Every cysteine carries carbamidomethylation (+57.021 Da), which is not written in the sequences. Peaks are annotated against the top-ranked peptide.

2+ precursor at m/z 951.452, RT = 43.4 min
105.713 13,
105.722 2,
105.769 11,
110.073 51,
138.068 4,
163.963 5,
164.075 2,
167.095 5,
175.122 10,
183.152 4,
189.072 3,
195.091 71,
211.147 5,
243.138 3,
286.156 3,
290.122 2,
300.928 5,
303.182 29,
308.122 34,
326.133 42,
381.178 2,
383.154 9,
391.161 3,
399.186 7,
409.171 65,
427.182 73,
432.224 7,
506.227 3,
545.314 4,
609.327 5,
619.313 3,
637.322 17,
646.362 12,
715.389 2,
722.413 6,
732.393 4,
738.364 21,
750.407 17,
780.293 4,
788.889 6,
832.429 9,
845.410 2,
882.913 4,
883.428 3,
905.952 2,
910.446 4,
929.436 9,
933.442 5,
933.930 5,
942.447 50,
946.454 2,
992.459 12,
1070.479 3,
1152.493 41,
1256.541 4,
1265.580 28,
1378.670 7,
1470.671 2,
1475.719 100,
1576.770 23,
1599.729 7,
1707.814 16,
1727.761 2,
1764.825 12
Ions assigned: y1 +R 175.12, y2 +Q 303.18, y3 +E 432.22, y4 +L 545.31, y5 +T 646.36, y7 +GE 832.43, y8 +C 992.46, y9 +C 1152.49, y10 +I 1265.58, y11 +I 1378.67, y12 +P 1475.72, y12^2 738.36, y13 +T 1576.77, y13^2 788.89, y14 +M 1707.81, y15 +G 1764.83, y15^2 882.91, b2 +HG 195.09, b3 +M 326.13, b4 +T 427.18, b6 +PI 637.32, b7 +I 750.41, b8 +C 910.45, b9 +C 1070.48, b11 +GE 1256.54, b13 +TL 1470.67, b14 +E 1599.73, y2-NH3 286.16, y14-H2O^2 845.41, b3-H2O 308.12, b4-H2O 409.17, b5-H2O 506.23, b6-H2O 619.31, b7-H2O 732.39, a2 167.10, a4 399.19, a6 609.33, a7 722.41, precursor-H2O^2 942.45, int PI-CO 183.15, int GM 189.07, int PI 211.15, int LE 243.14, int GMT 290.12, imm. H 110.07
Putative peptide: HGMTPIICCGETLEQR
Probability correct: 0.99
Other possibilities: none found
Mods: only the fixed ones
Molecular formula: C77H128N24O26S3
Calculated mass: 1900.8594 Da
Explained intensity: 90%
Bonds covered: 14 of 15
Protein's organism: Brochothrix thermosphacta
Precursor neutral mass: 1900.889 Da

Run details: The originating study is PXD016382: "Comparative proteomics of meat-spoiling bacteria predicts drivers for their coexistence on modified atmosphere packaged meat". Sample details: material: bacterial cells; medium: meat simulation medium; time: exponential growth phase. Digestion enzyme: trypsin. Mass spectrometer: Q Exactive HF-X. Fragmentation method: HCD.